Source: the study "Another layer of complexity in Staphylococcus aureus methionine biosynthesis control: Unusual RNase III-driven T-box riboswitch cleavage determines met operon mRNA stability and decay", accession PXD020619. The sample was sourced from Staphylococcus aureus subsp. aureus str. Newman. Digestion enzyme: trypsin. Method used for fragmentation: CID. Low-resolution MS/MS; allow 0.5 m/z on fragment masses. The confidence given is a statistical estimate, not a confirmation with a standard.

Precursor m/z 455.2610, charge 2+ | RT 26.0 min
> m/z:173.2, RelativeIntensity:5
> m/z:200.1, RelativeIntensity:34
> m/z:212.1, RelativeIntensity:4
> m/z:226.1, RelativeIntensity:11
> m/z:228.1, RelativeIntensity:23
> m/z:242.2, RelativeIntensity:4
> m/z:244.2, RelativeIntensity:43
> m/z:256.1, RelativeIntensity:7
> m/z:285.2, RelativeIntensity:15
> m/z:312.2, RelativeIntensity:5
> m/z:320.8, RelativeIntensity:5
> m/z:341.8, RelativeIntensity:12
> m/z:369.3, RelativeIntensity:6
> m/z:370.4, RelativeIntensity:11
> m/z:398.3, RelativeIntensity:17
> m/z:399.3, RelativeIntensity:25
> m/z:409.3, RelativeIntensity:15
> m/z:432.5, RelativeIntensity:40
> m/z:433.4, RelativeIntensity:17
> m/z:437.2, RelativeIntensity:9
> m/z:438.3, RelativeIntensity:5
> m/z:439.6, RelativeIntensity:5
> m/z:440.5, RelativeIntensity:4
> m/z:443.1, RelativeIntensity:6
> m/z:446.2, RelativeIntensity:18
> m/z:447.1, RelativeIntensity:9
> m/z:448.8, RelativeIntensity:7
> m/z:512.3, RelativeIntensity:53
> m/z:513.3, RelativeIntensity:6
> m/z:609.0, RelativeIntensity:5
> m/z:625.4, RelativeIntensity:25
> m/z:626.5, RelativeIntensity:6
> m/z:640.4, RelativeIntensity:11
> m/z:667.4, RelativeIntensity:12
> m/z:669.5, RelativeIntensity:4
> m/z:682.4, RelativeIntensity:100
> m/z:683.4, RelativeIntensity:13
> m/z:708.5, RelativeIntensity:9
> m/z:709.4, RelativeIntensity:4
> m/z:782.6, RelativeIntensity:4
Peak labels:
y4: 512.3
y3: 399.3
y5: 625.4
precursor-H2O 2+: 446.2
b3: 398.3
b2: 285.2
a3: 370.4
y4 isotope: 513.3
Likeliest peptide: (+57.02)-QVILDHK
Match confidence: 50%